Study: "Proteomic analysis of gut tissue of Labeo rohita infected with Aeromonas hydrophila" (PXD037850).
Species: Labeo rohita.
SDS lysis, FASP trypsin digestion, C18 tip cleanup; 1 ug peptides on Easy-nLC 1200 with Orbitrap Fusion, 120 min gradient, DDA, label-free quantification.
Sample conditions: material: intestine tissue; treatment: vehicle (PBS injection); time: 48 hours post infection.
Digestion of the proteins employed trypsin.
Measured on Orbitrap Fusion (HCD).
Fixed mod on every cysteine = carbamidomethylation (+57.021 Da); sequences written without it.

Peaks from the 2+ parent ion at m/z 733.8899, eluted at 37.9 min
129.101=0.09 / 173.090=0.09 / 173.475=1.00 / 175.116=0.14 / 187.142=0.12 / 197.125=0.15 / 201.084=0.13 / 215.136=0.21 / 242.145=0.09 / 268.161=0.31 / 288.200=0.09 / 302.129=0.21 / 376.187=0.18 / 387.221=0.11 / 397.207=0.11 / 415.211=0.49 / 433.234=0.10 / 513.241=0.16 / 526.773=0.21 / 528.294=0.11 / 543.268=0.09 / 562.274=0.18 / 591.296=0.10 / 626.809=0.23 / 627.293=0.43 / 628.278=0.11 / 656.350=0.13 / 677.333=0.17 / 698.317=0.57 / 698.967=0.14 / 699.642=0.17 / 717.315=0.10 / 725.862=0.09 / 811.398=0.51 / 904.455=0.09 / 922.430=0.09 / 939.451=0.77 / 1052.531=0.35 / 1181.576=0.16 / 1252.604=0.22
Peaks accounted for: y1 (175.116), a2 (187.142), b2-H2O (197.125), b2 (215.136), b3-H2O (268.161), internal TAE (302.129), y4 (376.187), b4-H2O (397.207), b4 (415.211), y5 (513.241), y10²⁺ (526.773), b5 (528.294), y11²⁺ (591.296), y12²⁺ (626.809), y6 (627.293), b6 (656.350), y13²⁺ (677.333), y7 (698.317), y8 (811.398), y9-NH3 (922.430), y9 (939.451), y10 (1052.531), y11 (1181.576), y12 (1252.604)
Peptide: ITAEIQLANHGGSR
Match confidence: 0.99
Runners-up: nothing close
Modified residues: none | Monoisotopic mass: 1465.7637 Da | Cleavages seen: 11 of 13 | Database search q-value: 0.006 | Protein: Dolichyl-diphosphooligosaccharide--protein glycosyltransferase subunit 1 (ROHU_012195, A0A498NHG3) | Position in protein: 43-56 | Organism: Labeo rohita